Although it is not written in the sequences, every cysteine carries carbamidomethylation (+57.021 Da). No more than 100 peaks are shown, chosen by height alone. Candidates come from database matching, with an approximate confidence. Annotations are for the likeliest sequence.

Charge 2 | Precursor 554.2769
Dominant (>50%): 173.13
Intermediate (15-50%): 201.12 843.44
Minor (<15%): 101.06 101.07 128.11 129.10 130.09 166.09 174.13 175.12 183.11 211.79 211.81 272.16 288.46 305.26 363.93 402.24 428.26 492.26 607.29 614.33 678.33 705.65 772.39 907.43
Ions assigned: 175.12 y1, 492.26 y4, 607.29 y5, 678.33 y6, 907.43 y9, 201.12 b2, 272.16 b3, 428.26 y4-64, 614.33 y6-64, 772.39 y8-64, 843.44 y9-64, 183.11 b2-18, 173.13 a2, 174.13 a2 13C
Match: TVAGTADAM[+15.9949]VR (0.99)
Modifications: oxidation on M9
Formula: C44H78N14O17S
Intensity explained: 78%
Bond coverage: 6 of 10
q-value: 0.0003
Protein: Hypothetical periplasmic protein (H16_A3248, Q0K6P8)
Position in protein: 173-183
Neutral mass: 1106.539 Da

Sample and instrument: The sample derives from Cupriavidus necator H16. Sample details: strain: Re2058/pCB113 (derived from H16); material: promoter pull-down eluate from crude protein extract; medium: mineral salts medium with canola oil and urea; treatment: promoter DNA pull-down. Proteins were cut into peptides with trypsin. Mass spectrometer used: Q Exactive HF. The software merged each recognised isotope cluster into one peak at charge 1.